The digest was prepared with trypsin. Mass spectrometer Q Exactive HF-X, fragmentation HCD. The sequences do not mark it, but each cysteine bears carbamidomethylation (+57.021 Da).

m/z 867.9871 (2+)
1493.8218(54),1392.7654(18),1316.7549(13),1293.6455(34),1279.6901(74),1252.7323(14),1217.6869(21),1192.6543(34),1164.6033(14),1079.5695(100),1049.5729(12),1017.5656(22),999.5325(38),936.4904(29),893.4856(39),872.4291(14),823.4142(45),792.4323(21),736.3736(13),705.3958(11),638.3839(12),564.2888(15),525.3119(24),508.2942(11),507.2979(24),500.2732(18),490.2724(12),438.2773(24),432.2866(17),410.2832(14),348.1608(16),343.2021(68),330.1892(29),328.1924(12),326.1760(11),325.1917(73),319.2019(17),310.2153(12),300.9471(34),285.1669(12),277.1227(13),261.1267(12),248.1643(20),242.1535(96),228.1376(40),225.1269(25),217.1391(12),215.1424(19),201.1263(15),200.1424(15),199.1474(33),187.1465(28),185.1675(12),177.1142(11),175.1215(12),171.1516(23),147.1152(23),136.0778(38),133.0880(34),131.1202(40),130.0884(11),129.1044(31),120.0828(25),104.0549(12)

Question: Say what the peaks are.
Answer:
  147.12 y1
  248.16 y2
  319.20 y3
  432.29 y4
  705.40 y6
  792.43 y7
  893.49 y8
  1079.57 y9
  1192.65 y10
  1279.69 y11
  1392.77 y12
  1493.82 y13
  242.15 b2
  343.20 b3
  129.10 y1-H2O
  130.09 y1-NH3
  225.13 b2-NH3
  325.19 b3-H2O
  326.18 b3-NH3
  438.28 b4-H2O
  525.31 b5-H2O
  187.15 internal-TI-CO
  201.13 internal-IS
  215.14 internal-TI

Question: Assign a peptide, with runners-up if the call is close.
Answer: LQTISIWTSSWLATK, 99%

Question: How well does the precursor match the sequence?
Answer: Compared with the calculated m/z (867.9749), the error amounts to +14.1 ppm.

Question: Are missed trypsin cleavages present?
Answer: No site was missed.

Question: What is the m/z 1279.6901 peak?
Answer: m/z 1279.6901 is identified as y11, representing the last 11 residues (SIWTSSWLATK), charge 1+.

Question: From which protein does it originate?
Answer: Uncharacterized protein (BTBSAS_70009, A0A1D2K0U4, Brochothrix thermosphacta), residues 71 to 85.